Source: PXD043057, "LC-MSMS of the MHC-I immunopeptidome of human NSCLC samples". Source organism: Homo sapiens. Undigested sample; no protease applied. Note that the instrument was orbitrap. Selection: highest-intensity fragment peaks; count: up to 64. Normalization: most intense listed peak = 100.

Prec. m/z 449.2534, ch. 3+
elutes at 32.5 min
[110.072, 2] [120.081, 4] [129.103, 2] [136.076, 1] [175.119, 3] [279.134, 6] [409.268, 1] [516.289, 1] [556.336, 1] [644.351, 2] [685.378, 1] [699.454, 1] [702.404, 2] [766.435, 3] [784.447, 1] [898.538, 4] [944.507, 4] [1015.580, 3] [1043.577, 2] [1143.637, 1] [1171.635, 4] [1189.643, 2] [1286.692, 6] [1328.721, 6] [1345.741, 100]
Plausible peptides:
1) RRLFEQNVQR	0.99
Modifications: none
Formula: C57H96N22O16
Monoisotopic mass: 1344.7375 Da
Intensity explained: 80%
Cleavages seen: 6 of 9
Measured neutral mass: 1344.738 Da
Residues the ladder does not order: R2-E5
Explained peaks:
[110.072, 2][?] [120.081, 4][immonium F] [129.103, 2][?] [136.076, 1][?] [175.119, 3][y1] [279.134, 6][?] [409.268, 1][b3-NH3] [516.289, 1][y4] [556.336, 1][b4-NH3] [644.351, 2][y5] [685.378, 1][b5-NH3] [699.454, 1][?] [702.404, 2][b5] [766.435, 3][?] [784.447, 1][?] [898.538, 4][?] [944.507, 4][b7] [1015.580, 3][a8] [1043.577, 2][b8] [1143.637, 1][a9] [1171.635, 4][b9] [1189.643, 2][y9] [1286.692, 6][?] [1328.721, 6][?] [1345.741, 100][precursor]